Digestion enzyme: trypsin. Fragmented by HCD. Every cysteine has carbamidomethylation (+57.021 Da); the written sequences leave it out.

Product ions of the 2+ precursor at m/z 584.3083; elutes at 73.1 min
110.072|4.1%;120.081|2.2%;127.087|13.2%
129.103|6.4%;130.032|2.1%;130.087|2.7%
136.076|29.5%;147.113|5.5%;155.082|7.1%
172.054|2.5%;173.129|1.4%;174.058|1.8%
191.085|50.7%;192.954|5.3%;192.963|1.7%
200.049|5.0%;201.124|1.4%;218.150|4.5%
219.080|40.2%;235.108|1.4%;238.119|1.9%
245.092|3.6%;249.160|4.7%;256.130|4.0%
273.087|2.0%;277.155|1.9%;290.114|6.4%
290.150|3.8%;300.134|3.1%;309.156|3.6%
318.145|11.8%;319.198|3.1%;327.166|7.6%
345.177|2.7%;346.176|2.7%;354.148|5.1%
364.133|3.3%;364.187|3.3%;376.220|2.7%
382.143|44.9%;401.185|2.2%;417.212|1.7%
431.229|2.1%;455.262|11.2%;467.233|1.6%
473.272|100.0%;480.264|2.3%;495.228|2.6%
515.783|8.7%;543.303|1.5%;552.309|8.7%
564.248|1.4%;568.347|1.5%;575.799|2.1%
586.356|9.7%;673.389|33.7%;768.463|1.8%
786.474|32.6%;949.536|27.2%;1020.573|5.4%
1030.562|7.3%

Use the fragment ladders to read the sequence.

Converting the precursor at m/z 584.3083 (2+) to neutral mass gives 1166.602 Da.

Start at 19.018 (water plus a proton) and follow the y series from the C-terminus:
y1 147.113: +128.095 = K
y2 218.150: +71.037 = A
y3 319.198: +101.048 = T
y4 376.220: +57.022 = G
y5 473.272: +97.052 = P
y6 586.356: +113.084 = L/I
y7 673.389: +87.033 = S
y8 786.474: +113.085 = L/I
y9 949.536: +163.062 = Y
y10 1020.573: +71.037 = A
From the last y ion up to MH+: 147.04 = M(+15.99)

b ions read from the N-terminal end; the starting point is a proton (1.007):
b2 219.080: +218.073 = maybe A + M(+15.99), or M + S; order not shown
b3 382.143: +163.063 = Y
b4 495.228: +113.085 = L/I

This spectrum was matched to M[Oxidation]AYLSIPGTAK, which has a computed mass of 1166.601 Da. Note that the steps do not separate L from I.

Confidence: 99%
Interpreted peaks:
473.272,y(5)+
191.085,a(2)+
382.143,b(3)+
219.080,b(2)+
673.389,y(7)+
786.474,y(8)+
136.076,Imm-Y
949.536,y(9)+
318.145,b(3)-CH4SO+
455.262,y(5)-H2O+
586.356,y(6)+
552.309,p-CH4SO++
327.166,int PGTA
155.082,b(2)-CH4SO+
129.103,y(1)-H2O+
147.113,y(1)+
1020.573,y(10)+
354.148,a(3)+
249.160,int YL-CO
218.150,y(2)+
256.130,int PGT
364.187,int YLS
364.133,b(3)-H2O+
319.198,y(3)+
376.220,y(4)+
346.176,int YLS-H2O
130.087,y(1)-NH3+
495.228,b(4)+
431.229,b(4)-CH4SO+
575.799,p-NH3++
277.155,int YL
238.119,int PGT-H2O
768.463,y(8)-H2O+
467.233,a(4)+
568.347,y(6)-H2O+
564.248,b(5)-H2O+
235.108,int AY
201.124,y(2)-NH3+